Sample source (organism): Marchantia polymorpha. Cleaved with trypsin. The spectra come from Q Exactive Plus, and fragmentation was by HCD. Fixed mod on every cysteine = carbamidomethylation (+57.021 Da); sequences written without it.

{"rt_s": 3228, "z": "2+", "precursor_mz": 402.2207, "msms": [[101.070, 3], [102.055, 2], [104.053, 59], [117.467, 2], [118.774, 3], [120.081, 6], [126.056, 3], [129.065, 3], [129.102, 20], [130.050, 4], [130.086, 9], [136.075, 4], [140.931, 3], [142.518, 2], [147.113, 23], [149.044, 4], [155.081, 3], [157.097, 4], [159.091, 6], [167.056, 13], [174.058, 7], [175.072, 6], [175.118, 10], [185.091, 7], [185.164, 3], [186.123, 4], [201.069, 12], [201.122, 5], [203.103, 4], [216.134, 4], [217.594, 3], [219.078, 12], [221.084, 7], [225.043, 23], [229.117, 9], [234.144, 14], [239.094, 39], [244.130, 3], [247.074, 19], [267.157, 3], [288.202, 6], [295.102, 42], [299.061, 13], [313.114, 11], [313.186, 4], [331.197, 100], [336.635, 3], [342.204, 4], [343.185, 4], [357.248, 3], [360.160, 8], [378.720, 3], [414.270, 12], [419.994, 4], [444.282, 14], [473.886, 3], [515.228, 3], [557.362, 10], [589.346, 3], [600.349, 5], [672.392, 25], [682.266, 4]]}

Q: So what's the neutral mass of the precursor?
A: From (m/z − 1.00728) × 2 we get 802.427 Da.

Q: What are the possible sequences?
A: MDLLPSK
Probability correct: 99%

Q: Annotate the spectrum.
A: 147.113 is y1; 234.144 is y2; 331.197 is y3; 444.282 is y4; 557.362 is y5; 672.392 is y6; 247.074 is b2; 360.160 is b3; 129.102 is y1-H2O; 130.086 is y1-NH3; 216.134 is y2-H2O; 313.186 is y3-H2O; 219.078 is a2; 157.097 is int PS-CO; 185.091 is int PS; 201.122 is int DL-CO; 229.117 is int DL; 342.204 is int DLL; 104.053 is immonium M

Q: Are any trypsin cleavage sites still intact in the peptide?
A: Missed sites: 0.

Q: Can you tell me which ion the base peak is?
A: m/z 331.197 is due to y3, that is, the last 3 residues (PSK), charge 1+.